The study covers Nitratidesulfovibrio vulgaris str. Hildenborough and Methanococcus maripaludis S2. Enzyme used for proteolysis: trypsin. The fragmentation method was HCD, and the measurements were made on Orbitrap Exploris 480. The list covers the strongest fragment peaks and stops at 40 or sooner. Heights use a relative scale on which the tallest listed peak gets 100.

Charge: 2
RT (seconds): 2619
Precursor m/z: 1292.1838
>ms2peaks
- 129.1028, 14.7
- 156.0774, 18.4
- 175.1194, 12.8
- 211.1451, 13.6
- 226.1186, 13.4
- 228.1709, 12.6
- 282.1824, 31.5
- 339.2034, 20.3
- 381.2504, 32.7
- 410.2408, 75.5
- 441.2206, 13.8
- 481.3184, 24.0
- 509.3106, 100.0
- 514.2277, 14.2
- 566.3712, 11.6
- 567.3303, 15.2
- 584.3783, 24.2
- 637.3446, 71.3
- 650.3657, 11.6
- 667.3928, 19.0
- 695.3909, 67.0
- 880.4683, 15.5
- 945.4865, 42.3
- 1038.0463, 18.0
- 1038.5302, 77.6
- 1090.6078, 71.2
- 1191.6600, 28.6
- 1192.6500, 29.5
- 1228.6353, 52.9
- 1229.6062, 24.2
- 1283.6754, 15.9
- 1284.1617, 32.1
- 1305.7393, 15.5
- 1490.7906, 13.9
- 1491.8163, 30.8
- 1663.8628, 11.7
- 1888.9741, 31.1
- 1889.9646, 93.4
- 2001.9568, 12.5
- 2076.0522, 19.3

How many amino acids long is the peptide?
24 residues in total.

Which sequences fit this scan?
* GAPLAVWPEGDWLTPLGSVPVHER: very strong

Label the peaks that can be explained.
175.1194  y1+
441.2206  y3+
637.3446  y5+
880.4683  y8+
1090.6078  y10+
1191.6600  y11+
1888.9741  y17+
226.1186  b3+
339.2034  b4+
410.2408  b5+
509.3106  b6+
695.3909  b7+
481.3184  a6+
667.3928  a7+
1283.6754  prec-NH3++
211.1451  int(PL)
282.1824  int(APL)
381.2504  int(PLAV)
567.3303  int(PLAVW)

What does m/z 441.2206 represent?
m/z 441.2206 is identified as y3+, representing the last 3 residues (HER), charge 1+.